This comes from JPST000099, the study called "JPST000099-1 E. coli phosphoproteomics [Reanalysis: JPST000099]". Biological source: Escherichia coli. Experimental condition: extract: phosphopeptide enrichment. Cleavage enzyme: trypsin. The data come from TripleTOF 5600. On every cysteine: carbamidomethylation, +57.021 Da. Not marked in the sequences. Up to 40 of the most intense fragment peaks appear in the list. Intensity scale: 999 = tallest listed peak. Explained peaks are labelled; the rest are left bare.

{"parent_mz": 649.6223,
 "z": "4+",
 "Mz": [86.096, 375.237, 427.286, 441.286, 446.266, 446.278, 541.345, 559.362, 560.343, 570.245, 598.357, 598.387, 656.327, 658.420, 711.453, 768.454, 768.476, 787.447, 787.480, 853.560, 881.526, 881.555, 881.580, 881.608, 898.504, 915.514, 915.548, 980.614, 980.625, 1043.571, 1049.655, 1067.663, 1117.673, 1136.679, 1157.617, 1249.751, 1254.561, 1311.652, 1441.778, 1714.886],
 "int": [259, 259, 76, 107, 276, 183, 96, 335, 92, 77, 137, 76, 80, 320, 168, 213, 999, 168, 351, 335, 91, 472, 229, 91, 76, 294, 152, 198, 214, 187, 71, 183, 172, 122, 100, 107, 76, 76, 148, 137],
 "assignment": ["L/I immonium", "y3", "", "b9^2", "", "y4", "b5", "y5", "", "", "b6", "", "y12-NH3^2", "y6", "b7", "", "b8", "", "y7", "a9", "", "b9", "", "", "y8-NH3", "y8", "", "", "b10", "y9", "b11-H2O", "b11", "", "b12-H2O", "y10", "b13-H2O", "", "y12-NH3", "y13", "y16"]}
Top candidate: RAVITGLGIVSSIGNNQQEVLASLR
Est. probability: 99%
Modifications: none
Formula: C111H195N35O36
Theoretical neutral mass: 2594.4504 Da
Mass error: +3.7 ppm
Explained intensity: 75%
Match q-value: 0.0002
Protein match: 3-oxoacyl-[acyl-carrier-protein] synthase 1 (fabB, P0A953)
Location: 3-27
Organism: Escherichia coli
Measured neutral mass: 2594.460 Da
Order not fixed by the main ion series: R1-T5, I13-N15, S23-R25